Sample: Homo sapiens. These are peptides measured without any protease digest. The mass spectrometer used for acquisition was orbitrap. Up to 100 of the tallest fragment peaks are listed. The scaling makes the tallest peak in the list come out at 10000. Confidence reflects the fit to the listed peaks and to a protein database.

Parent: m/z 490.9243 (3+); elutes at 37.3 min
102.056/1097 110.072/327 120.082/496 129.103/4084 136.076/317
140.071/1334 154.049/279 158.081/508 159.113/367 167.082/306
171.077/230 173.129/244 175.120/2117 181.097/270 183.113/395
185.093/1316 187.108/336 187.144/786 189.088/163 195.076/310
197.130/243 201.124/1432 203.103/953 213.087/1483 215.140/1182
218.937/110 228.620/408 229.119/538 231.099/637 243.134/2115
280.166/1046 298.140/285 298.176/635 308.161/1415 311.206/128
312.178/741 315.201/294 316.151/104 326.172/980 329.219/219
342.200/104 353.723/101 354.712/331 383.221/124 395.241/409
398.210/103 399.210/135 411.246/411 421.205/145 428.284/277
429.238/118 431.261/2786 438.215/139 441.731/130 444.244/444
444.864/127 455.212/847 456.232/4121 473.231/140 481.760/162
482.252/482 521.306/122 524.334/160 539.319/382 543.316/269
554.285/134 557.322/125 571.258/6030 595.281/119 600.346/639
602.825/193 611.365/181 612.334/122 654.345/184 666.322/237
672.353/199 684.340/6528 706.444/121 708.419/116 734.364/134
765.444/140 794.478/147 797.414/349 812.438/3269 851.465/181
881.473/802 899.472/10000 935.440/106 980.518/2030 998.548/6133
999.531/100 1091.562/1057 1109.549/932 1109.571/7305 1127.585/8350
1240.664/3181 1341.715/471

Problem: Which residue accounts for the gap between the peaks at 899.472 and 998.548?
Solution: The gap equals 99.076 and corresponds to valine (V), which has a residue mass of 99.068.

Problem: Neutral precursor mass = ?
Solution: Result 1469.751 Da; calc: (m/z − 1.00728) × 3.

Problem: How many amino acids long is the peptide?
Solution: It contains 13 residues.

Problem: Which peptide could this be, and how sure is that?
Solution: ETIEVSKIDGSHR
P(correct): 0.99
Other possibilities: -

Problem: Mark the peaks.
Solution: {"102.056": "a1", "110.072": "imm(H)", "159.113": "int. VS-CO", "175.120": "y1", "187.108": "int. VS", "187.144": "int. TI-CO", "197.130": "int. TI-H2O", "201.124": "int. EV-CO", "203.103": "a2", "213.087": "b2-H2O", "215.140": "int. TI", "228.620": "y4++", "229.119": "int. EV", "231.099": "b2", "243.134": "int. IE", "298.140": "int. EVS-H2O", "311.206": "int. SKI-H2O", "312.178": "y2", "315.201": "int. VSK", "316.151": "int. EVS", "326.172": "b3-H2O", "329.219": "int. SKI", "342.200": "int. IEV", "398.210": "y7-NH3++", "399.210": "y3", "428.284": "int. VSKI", "429.238": "int. IEVS", "444.244": "int. EVSK", "455.212": "b4-H2O", "456.232": "y4", "554.285": "b5-H2O", "571.258": "y5", "684.340": "y6", "812.438": "y7", "899.472": "y8", "998.548": "y9", "1109.571": "y10-H2O", "1127.585": "y10", "1240.664": "y11", "1341.715": "y12"}